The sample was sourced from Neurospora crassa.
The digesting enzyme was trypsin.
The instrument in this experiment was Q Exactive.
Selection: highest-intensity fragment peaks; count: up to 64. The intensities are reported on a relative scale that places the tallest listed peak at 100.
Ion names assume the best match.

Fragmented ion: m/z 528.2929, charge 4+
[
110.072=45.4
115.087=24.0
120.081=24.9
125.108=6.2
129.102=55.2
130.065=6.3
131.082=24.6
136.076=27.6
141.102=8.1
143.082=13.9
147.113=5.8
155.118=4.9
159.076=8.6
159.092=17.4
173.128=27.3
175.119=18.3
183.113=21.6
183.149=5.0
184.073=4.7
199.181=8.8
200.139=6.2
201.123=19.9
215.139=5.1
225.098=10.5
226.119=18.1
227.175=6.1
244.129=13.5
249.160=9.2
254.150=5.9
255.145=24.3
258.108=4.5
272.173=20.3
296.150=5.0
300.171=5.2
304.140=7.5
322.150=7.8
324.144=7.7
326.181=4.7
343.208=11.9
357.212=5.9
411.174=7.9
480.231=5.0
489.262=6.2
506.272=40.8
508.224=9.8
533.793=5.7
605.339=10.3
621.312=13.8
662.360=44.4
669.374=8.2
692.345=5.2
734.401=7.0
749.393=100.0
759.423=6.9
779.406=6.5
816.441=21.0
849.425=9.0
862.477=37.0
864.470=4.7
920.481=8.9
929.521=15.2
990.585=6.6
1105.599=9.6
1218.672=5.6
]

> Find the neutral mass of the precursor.
Take the m/z, subtract 1.00728, multiply what remains by 4, and you get 2109.142 Da.

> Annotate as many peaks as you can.
175.12 y1 +R, 272.17 y2 +P, 343.21 y3 +A, 506.27 y4 +Y, 605.34 y5 +V, 662.36 y6 +G, 749.39 y7 +S, 862.48 y8 +L, 1105.60 y10 +DK, 1218.67 y11 +L, 759.42 y13(2+) +WL, 201.12 b2 +LS, 255.15 y2-NH3, 326.18 y3-NH3, 183.11 b2-H2O, 254.15 b3-H2O, 173.13 a2, 131.08 int SA-CO, 159.08 int SA, 199.18 int LL-CO, 225.10 int SH, 227.18 int LL, 244.13 int DK, 296.15 int HW-CO, 300.17 int WL, 304.14 int PSH-H2O, 322.15 int PSH, 324.14 int HW, 357.21 int LDK, 411.17 int SHW, 621.31 int PSHWL, 734.40 int PSHWLL, 110.07 immonium H, 136.08 immonium Y, 159.09 immonium W

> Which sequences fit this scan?
LSAPSHWLLDKLSGVYAPR (0.99)

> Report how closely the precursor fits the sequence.
That is an error of +2.5 ppm, since the calculated m/z is 528.2916.

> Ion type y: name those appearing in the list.
y1, y2, y3, y4, y5, y6, y7, y8, y10, y11 and y13.

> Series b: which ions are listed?
b2.

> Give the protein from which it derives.
40S ribosomal protein S4 (NCU02181, Q7SE03), residues 12 to 30.